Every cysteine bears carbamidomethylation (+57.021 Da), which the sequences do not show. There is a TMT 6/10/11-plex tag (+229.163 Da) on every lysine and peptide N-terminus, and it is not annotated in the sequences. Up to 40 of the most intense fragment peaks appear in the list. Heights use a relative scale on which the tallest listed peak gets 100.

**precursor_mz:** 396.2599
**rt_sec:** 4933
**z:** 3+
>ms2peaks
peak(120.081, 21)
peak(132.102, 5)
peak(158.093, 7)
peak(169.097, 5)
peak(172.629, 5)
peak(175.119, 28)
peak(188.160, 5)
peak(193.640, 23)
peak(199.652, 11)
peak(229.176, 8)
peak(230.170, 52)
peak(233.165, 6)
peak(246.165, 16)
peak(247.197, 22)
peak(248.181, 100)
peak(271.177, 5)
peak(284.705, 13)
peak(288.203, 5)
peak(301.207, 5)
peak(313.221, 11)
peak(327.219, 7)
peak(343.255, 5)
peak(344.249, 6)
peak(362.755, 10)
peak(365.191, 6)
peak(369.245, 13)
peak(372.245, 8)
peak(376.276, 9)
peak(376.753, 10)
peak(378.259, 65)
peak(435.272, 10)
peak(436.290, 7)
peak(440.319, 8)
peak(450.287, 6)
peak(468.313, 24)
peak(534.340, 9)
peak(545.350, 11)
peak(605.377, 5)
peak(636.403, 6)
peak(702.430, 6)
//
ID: RVPAVFIR (0.99)
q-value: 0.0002
Measured neutral mass: 1185.758 Da
Residues whose order the peaks leave open: none
Marked peaks: 230.170 (tag ion); 175.119 (y1); 468.313 (b2-NH3); 193.640 (b1(2+)); 120.081 (immonium F); 435.272 (y3); 376.753 (b5(2+)); 534.340 (y4); 158.093 (y1-NH3); 327.219 (b4(2+)); 636.403 (b4-NH3); 450.287 (b6(2+)); 702.430 (y6); 605.377 (y5); 288.203 (y2); 271.177 (y2-NH3)

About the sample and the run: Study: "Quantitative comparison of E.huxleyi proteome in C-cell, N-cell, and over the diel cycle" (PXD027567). Derived from Emiliania huxleyi. enzyme=trypsin. Precursors were fragmented using HCD; instrument: Q Exactive HF.